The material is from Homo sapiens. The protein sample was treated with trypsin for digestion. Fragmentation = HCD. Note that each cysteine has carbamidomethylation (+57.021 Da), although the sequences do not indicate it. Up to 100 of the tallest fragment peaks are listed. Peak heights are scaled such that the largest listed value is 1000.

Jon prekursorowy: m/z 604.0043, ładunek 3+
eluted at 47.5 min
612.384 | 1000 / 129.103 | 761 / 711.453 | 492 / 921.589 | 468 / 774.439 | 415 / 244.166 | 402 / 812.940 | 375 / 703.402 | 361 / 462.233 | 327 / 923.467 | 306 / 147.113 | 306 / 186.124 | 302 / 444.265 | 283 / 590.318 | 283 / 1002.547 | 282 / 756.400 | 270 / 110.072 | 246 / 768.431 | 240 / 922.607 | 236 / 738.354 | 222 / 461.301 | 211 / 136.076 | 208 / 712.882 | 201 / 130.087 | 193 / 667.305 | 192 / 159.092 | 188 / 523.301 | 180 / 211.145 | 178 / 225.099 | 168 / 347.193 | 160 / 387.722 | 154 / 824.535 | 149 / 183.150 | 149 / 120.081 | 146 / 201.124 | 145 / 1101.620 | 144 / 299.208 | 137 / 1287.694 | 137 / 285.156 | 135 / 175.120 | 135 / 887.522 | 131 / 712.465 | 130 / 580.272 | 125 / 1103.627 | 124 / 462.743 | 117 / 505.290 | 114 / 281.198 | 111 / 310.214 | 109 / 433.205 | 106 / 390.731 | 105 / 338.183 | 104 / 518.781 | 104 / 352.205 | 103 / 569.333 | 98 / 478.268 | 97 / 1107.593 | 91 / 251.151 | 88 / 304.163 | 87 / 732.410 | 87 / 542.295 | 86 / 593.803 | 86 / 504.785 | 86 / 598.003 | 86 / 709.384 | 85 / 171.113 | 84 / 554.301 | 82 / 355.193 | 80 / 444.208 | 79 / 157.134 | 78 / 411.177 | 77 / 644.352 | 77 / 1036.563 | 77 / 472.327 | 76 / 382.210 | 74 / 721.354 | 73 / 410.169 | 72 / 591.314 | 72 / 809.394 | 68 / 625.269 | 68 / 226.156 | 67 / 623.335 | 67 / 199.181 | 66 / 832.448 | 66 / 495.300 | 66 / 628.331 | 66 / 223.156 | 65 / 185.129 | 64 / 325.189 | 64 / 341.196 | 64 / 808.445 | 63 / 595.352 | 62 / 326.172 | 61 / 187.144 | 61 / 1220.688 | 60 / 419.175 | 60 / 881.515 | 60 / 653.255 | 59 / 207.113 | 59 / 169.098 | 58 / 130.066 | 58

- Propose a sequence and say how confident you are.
  GKLSHWVDIALKDAEK
P(correct): 0.99

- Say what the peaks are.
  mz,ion
110.072,imm. H
129.103,y1-H2O+
130.066,y2-NH3++
130.087,y1-NH3+
147.113,y1+
157.134,IA-CO internal
159.092,imm. W
169.098,b2-NH3+
185.129,IA internal
186.124,b2+
201.124,LS internal
225.099,SH internal
281.198,b3-H2O+
299.208,b3+
338.183,LSH internal
347.193,y3+
352.205,y6++
355.193,b6++
387.722,y7++
411.177,SHW internal
444.208,y4-H2O+
444.265,y8++
505.290,b5-H2O+
518.781,b9++
523.301,b5+
542.295,y14+++
554.301,b10++
590.318,y5+
598.003,precursor-H2O+++
644.352,y11++
703.402,y6+
709.384,b6+
712.882,y12++
732.410,b13++
756.400,y13++
774.439,y7+
808.445,b7+
812.940,y14++
832.448,b15++
887.522,y8+
923.467,b8+
1002.547,y9+
1036.563,b9+
1101.620,y10+
1107.593,b10+
1220.688,b11+
1287.694,y11+